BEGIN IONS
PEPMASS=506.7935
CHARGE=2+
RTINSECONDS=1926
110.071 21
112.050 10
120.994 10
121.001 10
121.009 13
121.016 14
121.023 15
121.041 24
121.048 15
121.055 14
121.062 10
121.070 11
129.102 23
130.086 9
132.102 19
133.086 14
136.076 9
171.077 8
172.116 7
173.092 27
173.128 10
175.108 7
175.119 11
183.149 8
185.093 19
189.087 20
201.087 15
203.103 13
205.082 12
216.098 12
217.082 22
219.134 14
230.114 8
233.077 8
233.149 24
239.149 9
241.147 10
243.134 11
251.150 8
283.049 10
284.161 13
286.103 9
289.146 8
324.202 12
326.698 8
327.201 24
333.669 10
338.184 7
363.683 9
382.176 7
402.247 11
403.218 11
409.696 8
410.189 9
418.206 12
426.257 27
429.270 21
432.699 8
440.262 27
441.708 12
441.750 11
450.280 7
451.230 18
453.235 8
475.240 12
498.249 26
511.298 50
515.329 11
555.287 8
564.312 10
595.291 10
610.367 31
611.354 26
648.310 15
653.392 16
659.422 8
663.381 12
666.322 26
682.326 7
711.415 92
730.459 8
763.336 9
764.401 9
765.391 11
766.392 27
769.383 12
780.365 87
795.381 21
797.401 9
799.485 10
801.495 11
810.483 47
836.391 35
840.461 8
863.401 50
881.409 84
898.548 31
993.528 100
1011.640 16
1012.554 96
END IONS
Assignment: TTVTVAPAPR
Confidence: 99%
Calculated monoisotopic mass: 1011.5713 Da | Error: +1.1 ppm | Explained intensity: 17% | Source protein: Protein PRRC2A (PRRC2A, P48634) | Position in protein: 1291-1300 | Taxon: Homo sapiens | Order taken from the database: P7-P9
Peak annotations: 711.415 y7 | 511.298 y5 | 810.483 y8 | 610.367 y6 | 440.262 y4 | 185.093 b2-H2O | 284.161 b3-H2O | 203.103 b2 | 403.218 b4 | 175.119 y1 | 175.108 a2
Probably mixed in: AELHSQNTL (2+), giving 132.102 y1 | 201.087 b2 | 233.149 y2 | 451.230 b4 | 666.322 b6 | 780.365 b7 | 881.409 b8

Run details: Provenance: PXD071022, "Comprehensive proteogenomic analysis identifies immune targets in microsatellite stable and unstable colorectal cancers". The sample derives from Homo sapiens. Sample conditions: material: primary tumor tissue (colon); clinical group: colorectal adenocarcinoma; extract: HLA class I peptides (W6/32 immunoprecipitation). Proteolytic digestion was not part of the sample preparation. The peptides were measured on Orbitrap Ascend.